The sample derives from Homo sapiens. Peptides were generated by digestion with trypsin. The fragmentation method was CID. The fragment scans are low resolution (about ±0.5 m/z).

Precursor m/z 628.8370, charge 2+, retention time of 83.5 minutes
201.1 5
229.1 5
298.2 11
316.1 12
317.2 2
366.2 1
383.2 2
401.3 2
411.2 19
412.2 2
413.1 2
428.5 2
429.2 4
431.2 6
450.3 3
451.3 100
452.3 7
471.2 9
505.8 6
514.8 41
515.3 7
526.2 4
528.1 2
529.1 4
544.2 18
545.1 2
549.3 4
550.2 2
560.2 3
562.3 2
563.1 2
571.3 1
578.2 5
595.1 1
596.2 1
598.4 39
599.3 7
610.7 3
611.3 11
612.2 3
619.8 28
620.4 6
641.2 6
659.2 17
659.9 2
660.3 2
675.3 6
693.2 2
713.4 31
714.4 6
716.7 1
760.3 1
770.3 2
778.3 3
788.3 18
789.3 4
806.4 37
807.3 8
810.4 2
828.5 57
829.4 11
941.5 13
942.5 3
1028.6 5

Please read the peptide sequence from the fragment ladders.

Precursor: m/z 628.8370; charge: 2+; neutral mass: 1255.659 Da.

y ions in order from the C-terminus, measured from water plus a proton (19.018):
y1 451.3: +432.3 = K(+304.21)
y2 598.4: +147.1 = F
y3 713.4: +115.0 = D
y4 828.5: +115.1 = D
y5 941.5: +113.0 = L/I
y6 1028.6: +87.1 = S
From the end of the y ladder to the whole peptide (MH+): 228.1 = possibly D + L/I, or E + V, or M + P, or N + N

With a proton (1.007) as the starting point, the b ladder from the N-terminus reads:
b2 229.1: +228.1 = possibly D + L/I, or E + V, or M + P, or N + N
b3 316.1: +87.0 = S
b4 429.2: +113.1 = L/I
b5 544.2: +115.0 = D
b6 659.2: +115.0 = D
b7 806.4: +147.2 = F
The last b ion falls 432.3 short of MH+ minus water, which corresponds to K(+304.21)

Partial sequence: [228.1]SLDDFK[TMTpro]. Any L could be I.

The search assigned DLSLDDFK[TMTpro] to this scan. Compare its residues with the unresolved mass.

- DL: calculated 228.111, observed 228.1
Calculated mass 1255.662 Da; observed 1255.659 Da.

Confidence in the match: secure
Peaks accounted for: 451.3 y1+; 598.4 y2+; 713.4 y3+; 828.5 y4+; 941.5 y5+; 471.2 y5++; 1028.6 y6+; 514.8 y6++; 229.1 b2+; 316.1 b3+; 429.2 b4+; 544.2 b5+; 659.2 b6+; 806.4 b7+; 298.2 b3-H2O+; 411.2 b4-H2O+; 526.2 b5-H2O+; 641.2 b6-H2O+; 788.3 b7-H2O+; 201.1 a2+; 778.3 a7+; 619.8 p-H2O++; 412.2 b4-H2O+ isotope; 452.3 y1+ isotope; 545.1 b5+ isotope; 599.3 y2+ isotope; 714.4 y3+ isotope; 789.3 b7-H2O+ isotope; 807.3 b7+ isotope; 829.4 y4+ isotope; 942.5 y5+ isotope